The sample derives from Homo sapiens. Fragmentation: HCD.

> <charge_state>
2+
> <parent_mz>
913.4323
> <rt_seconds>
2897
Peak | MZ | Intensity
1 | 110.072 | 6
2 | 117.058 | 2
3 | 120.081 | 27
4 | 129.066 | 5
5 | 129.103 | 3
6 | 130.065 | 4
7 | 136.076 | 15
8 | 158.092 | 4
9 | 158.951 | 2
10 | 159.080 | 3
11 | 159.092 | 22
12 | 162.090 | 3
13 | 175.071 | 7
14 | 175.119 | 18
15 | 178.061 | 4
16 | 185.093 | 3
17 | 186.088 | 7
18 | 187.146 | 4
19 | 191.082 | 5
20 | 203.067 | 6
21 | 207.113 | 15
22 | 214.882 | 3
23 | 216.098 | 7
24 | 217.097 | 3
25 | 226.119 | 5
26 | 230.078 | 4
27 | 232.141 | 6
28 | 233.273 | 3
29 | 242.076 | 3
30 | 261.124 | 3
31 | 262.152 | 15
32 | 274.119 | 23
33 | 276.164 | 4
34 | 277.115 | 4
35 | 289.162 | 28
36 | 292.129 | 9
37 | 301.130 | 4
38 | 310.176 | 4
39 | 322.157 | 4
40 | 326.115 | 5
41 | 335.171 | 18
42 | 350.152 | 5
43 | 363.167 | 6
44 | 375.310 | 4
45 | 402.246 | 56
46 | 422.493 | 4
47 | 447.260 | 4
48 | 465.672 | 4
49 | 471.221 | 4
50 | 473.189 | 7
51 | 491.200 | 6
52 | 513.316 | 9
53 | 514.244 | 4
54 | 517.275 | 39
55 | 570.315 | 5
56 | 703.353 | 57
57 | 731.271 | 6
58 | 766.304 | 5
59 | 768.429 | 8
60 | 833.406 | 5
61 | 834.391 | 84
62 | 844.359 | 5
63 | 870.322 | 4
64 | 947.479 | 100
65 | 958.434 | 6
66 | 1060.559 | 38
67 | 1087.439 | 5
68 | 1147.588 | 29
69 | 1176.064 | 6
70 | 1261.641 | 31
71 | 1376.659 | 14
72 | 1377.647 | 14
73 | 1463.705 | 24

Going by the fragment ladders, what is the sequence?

Given a precursor m/z of 913.4323 and a charge of 2+, the neutral mass equals 1824.850 Da.

y series | from C-terminus | start H2O + H+ (19.018):
y1 175.119: +156.101 = R
y2 232.141: +57.022 = G
y3 289.162: +57.021 = G
y4 402.246: +113.084 = L/I
y5 517.275: +115.029 = D
y6 703.353: +186.078 = W
y7 834.391: +131.038 = M
y8 947.479: +113.088 = L/I
y9 1060.559: +113.080 = L/I
y10 1147.588: +87.029 = S
y11 1261.641: +114.053 = N
y12 1376.659: +115.018 = D
y13 1463.705: +87.046 = S
Step from the last y ion to MH+: 362.15 = a gap (residues unknown)

Starting from a proton (1.007), the b series reads from the N-terminus:
b ion 292.129: +291.122 = possibly Q + Y (order not shown)
b ion 363.167: +71.038 = A
b ion 766.304: +403.137 = a gap (residues unknown)

Partial sequence: [291.122 Da]ASDNSLLMWDLGGR. Mass does not tell L from I, so L stands for either.

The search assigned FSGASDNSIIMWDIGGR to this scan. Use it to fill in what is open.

291.122 = FSG (calculated 291.122)
Calculated mass 1824.846 Da; observed 1824.850 Da.

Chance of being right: 0.99
Fragment annotation: 175.119 = y1, 232.141 = y2, 289.162 = y3, 402.246 = y4, 517.275 = y5, 703.353 = y6, 834.391 = y7, 947.479 = y8, 1060.559 = y9, 1147.588 = y10, 1261.641 = y11, 1376.659 = y12, 1463.705 = y13, 292.129 = b3, 363.167 = b4, 766.304 = b8, 158.092 = y1-NH3, 217.097 = b2-H2O, 274.119 = b3-H2O, 207.113 = a2, 335.171 = a4, 129.066 = internal GA, 175.071 = internal SD-CO, 203.067 = internal SD, 216.098 = internal SGA, 230.078 = internal DN, 120.081 = imm(F), 159.092 = imm(W)